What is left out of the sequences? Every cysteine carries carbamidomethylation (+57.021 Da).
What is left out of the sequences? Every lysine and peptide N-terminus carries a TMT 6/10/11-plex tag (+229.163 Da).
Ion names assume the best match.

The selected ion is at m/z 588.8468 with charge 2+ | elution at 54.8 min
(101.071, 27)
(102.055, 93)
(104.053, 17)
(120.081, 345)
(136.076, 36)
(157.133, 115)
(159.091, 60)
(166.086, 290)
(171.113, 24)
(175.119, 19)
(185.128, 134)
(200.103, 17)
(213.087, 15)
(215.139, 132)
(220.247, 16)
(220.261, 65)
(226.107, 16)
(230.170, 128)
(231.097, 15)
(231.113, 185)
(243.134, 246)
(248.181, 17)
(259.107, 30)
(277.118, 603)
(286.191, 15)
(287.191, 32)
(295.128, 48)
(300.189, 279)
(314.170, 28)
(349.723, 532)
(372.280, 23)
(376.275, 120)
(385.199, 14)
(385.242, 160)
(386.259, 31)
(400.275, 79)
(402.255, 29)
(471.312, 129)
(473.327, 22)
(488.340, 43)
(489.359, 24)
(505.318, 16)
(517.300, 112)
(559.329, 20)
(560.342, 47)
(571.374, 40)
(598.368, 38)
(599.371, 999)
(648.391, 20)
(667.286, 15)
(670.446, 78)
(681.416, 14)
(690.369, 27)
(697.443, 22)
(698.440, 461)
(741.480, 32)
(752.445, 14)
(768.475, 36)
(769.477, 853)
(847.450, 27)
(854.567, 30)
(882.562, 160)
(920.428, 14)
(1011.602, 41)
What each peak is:
imm(Q)	101.071
imm(E)	102.055
imm(F)	120.081
IA-28 internal	157.133
y1	166.086
VA internal	171.113
IA internal	185.128
AQ internal	200.103
LE-28 internal	215.139
whole tag	230.170
LE internal	243.134
y2-18	277.118
b1	287.191
y2	295.128
ALE internal	314.170
a2	372.280
b2	400.275
b3	471.312
a4	571.374
b4	599.371
a5	670.446
b5-17	681.416
b5	698.440
a6	741.480
b6-17	752.445
b6	769.477
a7	854.567
b7	882.562
b8	1011.602
Call: GIAQVALEF (99%)
Modified residues: only the fixed ones | Theoretical neutral mass: 1175.6753 Da | Precursor mass error: +3.2 ppm | Backbone bonds with an ion: 8 of 8 | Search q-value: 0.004 | Precursor neutral mass: 1175.679 Da | Cleavage: one end was not made by the enzyme

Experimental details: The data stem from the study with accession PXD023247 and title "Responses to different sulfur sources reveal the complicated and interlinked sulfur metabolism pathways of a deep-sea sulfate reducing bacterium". Sample origin: Oceanidesulfovibrio marinus. Sample conditions: run type: fraction series; strain: CS1; material: cells. The peptides come from proteins digested with trypsin. Acquired on Q Exactive Plus with HCD.